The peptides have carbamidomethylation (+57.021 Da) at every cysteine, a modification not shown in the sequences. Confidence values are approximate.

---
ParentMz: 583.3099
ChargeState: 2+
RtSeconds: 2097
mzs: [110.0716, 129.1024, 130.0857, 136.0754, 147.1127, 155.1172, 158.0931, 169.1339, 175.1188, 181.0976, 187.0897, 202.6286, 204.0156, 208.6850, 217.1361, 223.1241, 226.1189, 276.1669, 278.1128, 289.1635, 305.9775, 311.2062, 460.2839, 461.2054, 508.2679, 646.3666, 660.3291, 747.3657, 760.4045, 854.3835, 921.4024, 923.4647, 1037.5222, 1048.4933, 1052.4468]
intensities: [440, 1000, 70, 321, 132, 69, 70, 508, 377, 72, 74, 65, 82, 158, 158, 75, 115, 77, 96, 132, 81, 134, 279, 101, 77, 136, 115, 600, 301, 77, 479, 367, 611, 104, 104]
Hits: {"KNYNWAITR": "99%"}
Modifications: none; Chemical formula: C53H80N16O14; Monoisotopic mass: 1164.6040 Da; Mass error: +1.1 ppm; Intensity explained: 35%; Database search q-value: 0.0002; Protein match: Small ribosomal subunit protein mS26 (MRPS26, Q9BYN8); Residues: 185-193; Organism: Homo sapiens; Stretches of unproven order: A6-I7
Explained peaks: 136.0754 -> imm. Y; 158.0931 -> y1-NH3; 175.1188 -> y1; 226.1189 -> b2-NH3; 276.1669 -> y2; 460.2839 -> y4; 646.3666 -> y5; 760.4045 -> y6; 923.4647 -> y7; 1037.5222 -> y8

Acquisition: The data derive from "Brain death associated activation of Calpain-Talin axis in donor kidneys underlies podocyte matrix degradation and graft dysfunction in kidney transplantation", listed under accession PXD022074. Sample: Homo sapiens. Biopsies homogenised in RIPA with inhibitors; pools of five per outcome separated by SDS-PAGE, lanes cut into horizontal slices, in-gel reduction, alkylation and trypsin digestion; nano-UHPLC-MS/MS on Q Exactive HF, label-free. Conditions of this sample: run type: fraction series; material: kidney cortex biopsy, pooled; fraction: gel slice 19. Cleaved with trypsin. The instrument in this experiment was Q Exactive HF.